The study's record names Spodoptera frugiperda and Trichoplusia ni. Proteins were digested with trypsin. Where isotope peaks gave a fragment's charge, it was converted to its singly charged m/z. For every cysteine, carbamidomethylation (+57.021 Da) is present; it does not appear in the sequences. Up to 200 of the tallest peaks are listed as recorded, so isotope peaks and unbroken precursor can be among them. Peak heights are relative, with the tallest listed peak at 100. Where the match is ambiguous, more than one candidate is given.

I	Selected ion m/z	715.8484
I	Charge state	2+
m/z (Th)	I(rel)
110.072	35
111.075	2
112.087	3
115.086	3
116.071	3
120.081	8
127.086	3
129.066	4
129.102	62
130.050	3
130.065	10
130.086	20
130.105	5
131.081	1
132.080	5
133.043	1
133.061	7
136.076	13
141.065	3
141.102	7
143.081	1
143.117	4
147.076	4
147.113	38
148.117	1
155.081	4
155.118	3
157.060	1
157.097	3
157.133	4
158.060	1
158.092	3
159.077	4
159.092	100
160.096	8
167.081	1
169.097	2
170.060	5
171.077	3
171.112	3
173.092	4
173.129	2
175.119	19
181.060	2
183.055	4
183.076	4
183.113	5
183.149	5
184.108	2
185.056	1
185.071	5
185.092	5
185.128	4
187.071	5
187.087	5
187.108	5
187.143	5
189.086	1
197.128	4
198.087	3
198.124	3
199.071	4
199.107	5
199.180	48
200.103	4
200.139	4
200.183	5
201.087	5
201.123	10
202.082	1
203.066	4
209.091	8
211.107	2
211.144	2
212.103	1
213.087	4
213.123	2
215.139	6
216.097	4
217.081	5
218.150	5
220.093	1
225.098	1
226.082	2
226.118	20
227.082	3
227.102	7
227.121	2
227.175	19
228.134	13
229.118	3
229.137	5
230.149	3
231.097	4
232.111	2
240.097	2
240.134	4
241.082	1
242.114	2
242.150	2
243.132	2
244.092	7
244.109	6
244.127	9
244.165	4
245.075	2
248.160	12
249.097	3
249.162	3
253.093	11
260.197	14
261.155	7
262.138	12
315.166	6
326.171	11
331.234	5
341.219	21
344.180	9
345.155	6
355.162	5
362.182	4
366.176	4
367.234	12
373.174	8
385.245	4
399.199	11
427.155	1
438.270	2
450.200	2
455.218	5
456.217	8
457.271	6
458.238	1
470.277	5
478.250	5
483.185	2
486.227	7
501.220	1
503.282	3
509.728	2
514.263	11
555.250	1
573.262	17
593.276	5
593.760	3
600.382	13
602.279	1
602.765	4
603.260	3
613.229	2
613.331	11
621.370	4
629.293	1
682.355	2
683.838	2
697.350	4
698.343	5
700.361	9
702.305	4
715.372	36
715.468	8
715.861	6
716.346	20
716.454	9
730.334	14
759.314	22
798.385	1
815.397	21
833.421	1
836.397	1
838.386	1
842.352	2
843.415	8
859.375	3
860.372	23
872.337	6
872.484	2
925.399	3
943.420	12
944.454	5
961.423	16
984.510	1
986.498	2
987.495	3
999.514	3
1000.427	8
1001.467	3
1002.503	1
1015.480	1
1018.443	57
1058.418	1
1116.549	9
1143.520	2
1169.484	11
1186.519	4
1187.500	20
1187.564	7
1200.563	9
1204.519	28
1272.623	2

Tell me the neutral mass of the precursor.
M = (m/z − 1.00728) × 2 = 1429.682 Da.

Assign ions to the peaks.
m/z 147.113: y(1) +K
m/z 262.138: y(2) +D
m/z 399.199: y(3) +H
m/z 486.227: y(4) +S
m/z 573.262: y(5) +S
m/z 702.305: y(6) +E
m/z 860.372: y(8) +TG
m/z 961.423: y(9) +T
m/z 1018.443: y(10) +G
m/z 509.728: y(10)^2
m/z 1204.519: y(11) +W
m/z 602.765: y(11)^2
m/z 227.175: b(2) +LL
m/z 470.277: b(4) +WG
m/z 129.102: y(1)-H2O
m/z 130.086: y(1)-NH3
m/z 244.127: y(2)-H2O
m/z 555.250: y(5)-H2O
m/z 943.420: y(9)-H2O
m/z 1000.427: y(10)-H2O
m/z 1186.519: y(11)-H2O
m/z 1187.500: y(11)-NH3
m/z 593.760: y(11)-H2O^2
m/z 199.180: a(2)
m/z 131.081: internal-GT-CO
m/z 141.065: internal-GT-H2O
m/z 159.077: internal-GT
m/z 187.071: internal-GE
m/z 189.086: internal-ES-CO
m/z 199.071: internal-ES-H2O
m/z 217.081: internal-ES
m/z 225.098: internal-SH
m/z 244.109: internal-WG
m/z 253.093: internal-HD
m/z 345.155: internal-WGT
m/z 427.155: internal-SSHD
m/z 458.238: internal-LWGT
m/z 110.072: imm. H
m/z 159.092: imm. W
m/z 111.075: imm. H M+1
m/z 148.117: y(1) M+1
m/z 160.096: imm. W M+1
m/z 200.183: a(2) M+1

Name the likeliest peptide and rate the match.
1. LLWGTTGESSHDK, very strong

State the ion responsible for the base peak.
m/z 159.092 = imm. W; the immonium ion of tryptophan.

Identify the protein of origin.
Disintegrin and metalloproteinase domain-containing protein 12 isoform X1 (LOC118270259, A0A9R0EXR1, Spodoptera frugiperda), residues 567 to 579.